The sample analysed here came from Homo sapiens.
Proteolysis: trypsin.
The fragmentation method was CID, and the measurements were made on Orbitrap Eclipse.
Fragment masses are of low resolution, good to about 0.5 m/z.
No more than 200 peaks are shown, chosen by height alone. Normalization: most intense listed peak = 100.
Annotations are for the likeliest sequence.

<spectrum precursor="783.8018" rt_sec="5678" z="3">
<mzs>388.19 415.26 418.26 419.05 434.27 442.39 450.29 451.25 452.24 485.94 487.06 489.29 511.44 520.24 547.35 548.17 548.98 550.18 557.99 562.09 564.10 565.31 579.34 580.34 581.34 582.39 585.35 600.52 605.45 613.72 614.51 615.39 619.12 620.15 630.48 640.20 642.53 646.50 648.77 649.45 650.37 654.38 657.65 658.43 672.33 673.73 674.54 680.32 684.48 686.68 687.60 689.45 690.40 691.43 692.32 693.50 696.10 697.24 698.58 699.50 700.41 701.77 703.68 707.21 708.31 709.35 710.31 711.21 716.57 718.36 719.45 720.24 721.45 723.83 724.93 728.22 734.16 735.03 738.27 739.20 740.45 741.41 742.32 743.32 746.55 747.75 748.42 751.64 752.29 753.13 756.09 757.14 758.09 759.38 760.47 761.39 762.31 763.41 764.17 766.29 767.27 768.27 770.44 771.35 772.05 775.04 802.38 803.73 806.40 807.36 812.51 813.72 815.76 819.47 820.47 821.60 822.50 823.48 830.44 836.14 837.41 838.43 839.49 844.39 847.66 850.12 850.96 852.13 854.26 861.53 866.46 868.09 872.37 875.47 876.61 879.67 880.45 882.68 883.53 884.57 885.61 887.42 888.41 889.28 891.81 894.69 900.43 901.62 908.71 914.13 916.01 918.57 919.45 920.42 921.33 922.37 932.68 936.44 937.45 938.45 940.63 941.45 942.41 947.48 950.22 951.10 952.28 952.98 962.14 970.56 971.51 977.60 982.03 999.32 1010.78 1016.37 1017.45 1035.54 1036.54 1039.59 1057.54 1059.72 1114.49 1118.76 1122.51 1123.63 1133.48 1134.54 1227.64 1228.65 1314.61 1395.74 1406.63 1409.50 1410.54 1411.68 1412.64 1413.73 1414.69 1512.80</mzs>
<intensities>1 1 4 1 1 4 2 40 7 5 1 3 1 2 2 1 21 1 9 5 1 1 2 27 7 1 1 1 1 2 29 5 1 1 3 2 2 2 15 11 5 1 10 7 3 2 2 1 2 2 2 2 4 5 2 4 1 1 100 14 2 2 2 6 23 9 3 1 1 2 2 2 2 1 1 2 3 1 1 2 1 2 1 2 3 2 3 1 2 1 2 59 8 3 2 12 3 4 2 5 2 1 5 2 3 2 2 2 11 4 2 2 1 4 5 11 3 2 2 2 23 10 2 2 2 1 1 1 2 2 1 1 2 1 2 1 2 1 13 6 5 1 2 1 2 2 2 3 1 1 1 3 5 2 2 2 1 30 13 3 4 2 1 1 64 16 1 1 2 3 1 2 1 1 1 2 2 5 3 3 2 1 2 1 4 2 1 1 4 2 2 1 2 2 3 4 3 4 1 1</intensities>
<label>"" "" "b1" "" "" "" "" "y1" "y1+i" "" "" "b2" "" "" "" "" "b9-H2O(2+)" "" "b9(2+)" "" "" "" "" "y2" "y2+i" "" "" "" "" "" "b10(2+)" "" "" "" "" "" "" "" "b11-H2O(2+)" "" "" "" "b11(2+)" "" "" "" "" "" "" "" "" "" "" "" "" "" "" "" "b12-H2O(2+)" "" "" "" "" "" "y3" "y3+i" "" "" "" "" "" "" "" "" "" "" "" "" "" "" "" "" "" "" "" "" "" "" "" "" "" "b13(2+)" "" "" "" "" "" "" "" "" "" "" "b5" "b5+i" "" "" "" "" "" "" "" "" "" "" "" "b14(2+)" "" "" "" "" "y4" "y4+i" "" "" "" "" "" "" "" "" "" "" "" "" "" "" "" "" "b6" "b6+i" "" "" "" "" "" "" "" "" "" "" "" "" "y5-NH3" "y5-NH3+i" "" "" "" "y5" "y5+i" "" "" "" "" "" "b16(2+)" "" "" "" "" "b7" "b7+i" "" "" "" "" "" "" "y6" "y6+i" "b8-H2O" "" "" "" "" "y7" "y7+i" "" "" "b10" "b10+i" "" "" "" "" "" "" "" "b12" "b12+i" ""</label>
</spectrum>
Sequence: [TMTpro]-IAPALISSGLSVVEQEK[TMTpro] [confident]
Modifications: a TMTpro tag on the N-terminus and a TMTpro tag on K17; Chemical formula: C93[13C]14H183N21[15N]4O32; Calculated monoisotopic mass: 2348.3812 Da; Explained intensity: 59%; Bond coverage: 13 of 16; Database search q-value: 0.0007; Protein match: Gamma-enolase (ENO2, P09104); Protein's organism: Homo sapiens; Precursor neutral mass: 2348.384 Da